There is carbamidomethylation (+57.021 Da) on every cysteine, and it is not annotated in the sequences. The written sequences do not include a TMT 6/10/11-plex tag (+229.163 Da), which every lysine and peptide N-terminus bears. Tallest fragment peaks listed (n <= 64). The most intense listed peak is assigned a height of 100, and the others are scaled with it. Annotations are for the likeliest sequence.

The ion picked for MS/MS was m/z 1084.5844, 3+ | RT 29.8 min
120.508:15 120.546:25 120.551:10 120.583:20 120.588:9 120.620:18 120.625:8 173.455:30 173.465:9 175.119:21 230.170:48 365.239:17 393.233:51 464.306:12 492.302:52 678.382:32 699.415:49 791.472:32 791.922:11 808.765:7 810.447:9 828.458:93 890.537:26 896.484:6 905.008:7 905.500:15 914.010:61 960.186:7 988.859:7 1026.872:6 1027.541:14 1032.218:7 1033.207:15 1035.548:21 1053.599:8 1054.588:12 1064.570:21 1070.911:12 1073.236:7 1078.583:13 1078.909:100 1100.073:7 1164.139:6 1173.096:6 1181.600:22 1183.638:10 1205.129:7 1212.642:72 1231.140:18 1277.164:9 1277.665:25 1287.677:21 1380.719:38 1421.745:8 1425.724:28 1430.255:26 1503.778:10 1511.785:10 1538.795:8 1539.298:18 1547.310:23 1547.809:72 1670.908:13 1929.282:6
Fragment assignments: 175.119 (y1 +R) | 699.415 (y6) | 828.458 (y7 +E) | 1670.908 (y12) | 914.010 (y13(2+) +R) | 1035.548 (y15(2+) +QD) | 1100.073 (y16(2+) +E) | 1181.600 (y17(2+) +Y) | 1231.140 (y18(2+) +V) | 1287.677 (y19(2+) +L) | 1380.719 (y20(2+) +W) | 1430.255 (y21(2+) +V) | 393.233 (b1 +Y) | 492.302 (b2 +V) | 678.382 (b3 +W) | 791.472 (b4 +L) | 890.537 (b5 +V) | 1053.599 (b6 +Y) | 1425.724 (b9 +EQD) | 896.484 (b12(2+) +RPL) | 1212.642 (b15(2+) +KCD) | 1277.164 (b16(2+) +E) | 1539.298 (b21(2+)) | 810.447 (y7-H2O) | 905.008 (y13-H2O(2+)) | 905.500 (y13-NH3(2+)) | 1173.096 (y17-NH3(2+)) | 1421.745 (y21-NH3(2+)) | 365.239 (a1) | 464.306 (a2) | 1078.583 (prec-H2O(3+)) | 1078.909 (prec-NH3(3+)) | 230.170 (tag ion) | 1277.665 (b16(2+) M+1)
Rank 1: YVWLVYEQDRPLKCDEPILSNR [0.99]
Modified residues: only the fixed ones
Formula: C142[13C]8H233N35[15N]2O41S
Mass error: +3.0 ppm
Bond coverage: 13 of 21
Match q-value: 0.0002
Species: Homo sapiens
Observed mass: 3250.731 Da

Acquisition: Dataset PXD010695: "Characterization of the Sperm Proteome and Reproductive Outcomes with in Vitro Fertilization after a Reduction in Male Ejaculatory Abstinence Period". The biological material was derived from Homo sapiens. Sample details: material: sperm from semen; clinical group: normal. The peptides come from proteins digested with trypsin. MS2 spectra: HCD, acquired on Orbitrap Fusion.